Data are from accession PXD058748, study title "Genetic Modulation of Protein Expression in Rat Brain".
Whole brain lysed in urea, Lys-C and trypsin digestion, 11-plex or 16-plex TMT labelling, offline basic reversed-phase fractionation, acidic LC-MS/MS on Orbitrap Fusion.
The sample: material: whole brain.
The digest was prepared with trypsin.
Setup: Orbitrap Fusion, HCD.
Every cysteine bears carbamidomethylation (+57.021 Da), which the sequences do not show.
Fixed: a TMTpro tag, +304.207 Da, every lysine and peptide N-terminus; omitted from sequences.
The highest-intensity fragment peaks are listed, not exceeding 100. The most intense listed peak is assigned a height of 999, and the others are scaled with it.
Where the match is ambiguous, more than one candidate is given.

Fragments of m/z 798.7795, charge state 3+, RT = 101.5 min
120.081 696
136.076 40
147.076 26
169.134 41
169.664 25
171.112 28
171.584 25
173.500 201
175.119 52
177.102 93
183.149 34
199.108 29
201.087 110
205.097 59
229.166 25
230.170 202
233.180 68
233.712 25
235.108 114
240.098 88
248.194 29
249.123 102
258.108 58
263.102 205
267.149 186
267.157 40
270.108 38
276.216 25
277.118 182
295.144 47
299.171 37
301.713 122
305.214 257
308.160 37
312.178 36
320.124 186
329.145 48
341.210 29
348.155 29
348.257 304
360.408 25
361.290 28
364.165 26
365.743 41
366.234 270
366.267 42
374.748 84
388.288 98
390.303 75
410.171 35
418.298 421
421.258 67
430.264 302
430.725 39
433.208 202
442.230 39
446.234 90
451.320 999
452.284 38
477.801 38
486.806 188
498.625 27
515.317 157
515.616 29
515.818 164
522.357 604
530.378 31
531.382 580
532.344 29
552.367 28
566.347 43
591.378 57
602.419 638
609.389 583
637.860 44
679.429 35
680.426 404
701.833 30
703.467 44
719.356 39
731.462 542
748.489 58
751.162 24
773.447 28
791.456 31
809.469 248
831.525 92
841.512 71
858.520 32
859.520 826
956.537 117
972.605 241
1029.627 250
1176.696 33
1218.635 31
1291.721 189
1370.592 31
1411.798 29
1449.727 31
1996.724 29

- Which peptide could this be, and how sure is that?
  LLAEQLGFDFFEASAK [99%]

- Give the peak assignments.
  y1 451.320; b5 859.520; Imm-F 120.081; b3 602.419; y2 522.357; y3 609.389; b2 531.382; b4 731.462; b1 418.298; y4 680.426; whole tag 305.214; b7 1029.627; y5 809.469; b6 972.605; internal FD 263.102; internal LGFD 433.208; b9 1291.721; internal FF-CO 267.149; internal GFD 320.124; internal FE 277.118; y6 956.537; internal FD-CO 235.108; internal AE 201.087; internal FE-CO 249.123; internal GF-CO 177.102; a5 831.525; internal EQ-H2O 240.098; a1 390.303; b5-H2O 841.512; internal GF 205.097; internal EQ 258.108; y3-H2O 591.378; internal AEQ 329.145; internal FF 295.144; a4 703.467; internal LAEQ 442.230; internal QLG 299.171; internal FDF 410.171; b8 1176.696; y8 1218.635; y5-H2O 791.456; internal FEA 348.155; internal LG 171.112

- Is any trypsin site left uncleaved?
  It has none.